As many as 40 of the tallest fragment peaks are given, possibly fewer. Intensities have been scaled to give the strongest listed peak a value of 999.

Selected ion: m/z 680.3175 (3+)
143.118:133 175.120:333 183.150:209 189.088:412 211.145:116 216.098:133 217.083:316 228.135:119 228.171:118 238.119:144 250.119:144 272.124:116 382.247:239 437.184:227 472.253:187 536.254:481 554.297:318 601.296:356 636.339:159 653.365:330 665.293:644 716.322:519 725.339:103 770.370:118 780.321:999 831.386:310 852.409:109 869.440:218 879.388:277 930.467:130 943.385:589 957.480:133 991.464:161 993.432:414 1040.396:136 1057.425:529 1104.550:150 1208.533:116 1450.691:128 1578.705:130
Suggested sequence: SEPIK[+43.0058]GDVLNYDEVM[+15.9949]DR (confidence 0.90)
Calculated monoisotopic mass: 2037.9313 Da
Error: -0.3 ppm
Share of listed intensity explained: 79%
Bond coverage: 10 of 16
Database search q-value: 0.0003
Precursor neutral mass: 2037.931 Da
Ion assignments: y1 = 175.120, int(PI-CO) = 183.150, a2 = 189.088, int(PI) = 211.145, b2 = 217.083, int(LN) = 228.135, int(GDV) = 272.124, int(PIK[+43.0058]) = 382.247, y3 = 437.184, y4-CH4SO = 472.253, y4 = 536.254, int(PIK[+43.0058]GD) = 554.297, y5-CH4SO = 601.296, int(PIK[+43.0058]GDV) = 653.365, y5 = 665.293, y6-CH4SO = 716.322, b7 = 770.370, y6 = 780.321, b8-NH3 = 852.409, b8 = 869.440, y7-CH4SO = 879.388, y7 = 943.385, y8-CH4SO = 993.432, y8-NH3 = 1040.396, y8 = 1057.425

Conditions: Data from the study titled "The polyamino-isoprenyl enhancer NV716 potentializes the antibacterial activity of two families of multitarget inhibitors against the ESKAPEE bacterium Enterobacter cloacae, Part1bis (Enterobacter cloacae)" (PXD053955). The sample was taken from Enterobacter cloacae. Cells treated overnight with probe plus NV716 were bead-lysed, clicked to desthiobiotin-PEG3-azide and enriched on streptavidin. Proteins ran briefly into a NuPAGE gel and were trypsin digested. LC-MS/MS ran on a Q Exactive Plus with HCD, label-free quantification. Sample conditions: strain: ATCC 23355; material: cell lysate; extract: streptavidin enrichment of click-labelled proteins. The digest was prepared with trypsin. The instrument was Q Exactive Plus. The software merged each recognised isotope cluster into one peak at charge 1.